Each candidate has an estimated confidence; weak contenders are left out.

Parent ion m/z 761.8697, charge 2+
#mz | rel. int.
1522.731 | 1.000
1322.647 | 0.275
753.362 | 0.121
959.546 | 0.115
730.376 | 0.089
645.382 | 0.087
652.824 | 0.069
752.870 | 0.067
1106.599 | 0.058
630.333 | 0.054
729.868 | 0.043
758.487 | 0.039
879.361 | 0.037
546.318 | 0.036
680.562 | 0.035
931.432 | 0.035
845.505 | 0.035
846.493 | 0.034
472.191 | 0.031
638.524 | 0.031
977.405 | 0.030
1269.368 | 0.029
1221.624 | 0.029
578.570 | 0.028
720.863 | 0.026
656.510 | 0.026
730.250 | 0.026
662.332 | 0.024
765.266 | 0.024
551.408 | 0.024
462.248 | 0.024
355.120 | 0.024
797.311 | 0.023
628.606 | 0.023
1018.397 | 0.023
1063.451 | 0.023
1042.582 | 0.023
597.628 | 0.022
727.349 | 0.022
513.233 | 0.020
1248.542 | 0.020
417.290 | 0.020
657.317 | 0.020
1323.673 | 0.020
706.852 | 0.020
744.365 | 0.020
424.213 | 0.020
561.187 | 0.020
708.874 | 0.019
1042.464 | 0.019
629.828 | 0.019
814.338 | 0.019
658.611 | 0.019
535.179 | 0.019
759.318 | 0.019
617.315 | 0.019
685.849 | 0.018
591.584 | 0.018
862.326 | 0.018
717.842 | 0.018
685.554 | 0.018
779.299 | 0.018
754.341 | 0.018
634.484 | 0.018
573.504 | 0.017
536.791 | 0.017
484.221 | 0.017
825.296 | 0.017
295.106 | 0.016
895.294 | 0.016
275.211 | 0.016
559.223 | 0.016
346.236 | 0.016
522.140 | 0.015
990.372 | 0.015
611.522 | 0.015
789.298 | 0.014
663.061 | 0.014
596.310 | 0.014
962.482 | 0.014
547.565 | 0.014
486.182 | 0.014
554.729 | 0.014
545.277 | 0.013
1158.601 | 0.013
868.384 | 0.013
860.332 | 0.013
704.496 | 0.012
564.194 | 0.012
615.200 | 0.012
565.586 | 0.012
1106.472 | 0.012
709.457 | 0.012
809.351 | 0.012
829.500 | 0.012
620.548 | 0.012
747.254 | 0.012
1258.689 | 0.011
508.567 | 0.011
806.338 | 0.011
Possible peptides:
1) AETDM[Oxidation]NSLVEAAKK, firm
Formula: C62H107N17O25S
Monoisotopic mass: 1521.7345 Da
Precursor error: -6.3 ppm
Matched intensity: 59%
Backbone bonds with an ion: 10 of 13
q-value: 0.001
Neutral mass: 1521.725 Da
Peptide ends: one end was not made by the enzyme
Order taken from the database: A1-E2
Fragment matches:
p	1522.731
y12	1322.647
p-17^2	753.362
y9	959.546
y6	645.382
y12-18^2	652.824
p-18^2	752.870
y10	1106.599
p-64^2	729.868
y7	758.487
y5	546.318
y8	845.505
b9	977.405
y11	1221.624
b7	765.266
y10-64	1042.582
b12	1248.542
y4	417.290
b10-64	1042.464
y13-17^2	717.842
y2	275.211
y10-17^2	545.277
b8-18	860.332
b5	564.194
b10	1106.472
b7-18	747.254

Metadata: Protein cleavage by trypsin. Acquisition instrument: timsTOF Pro.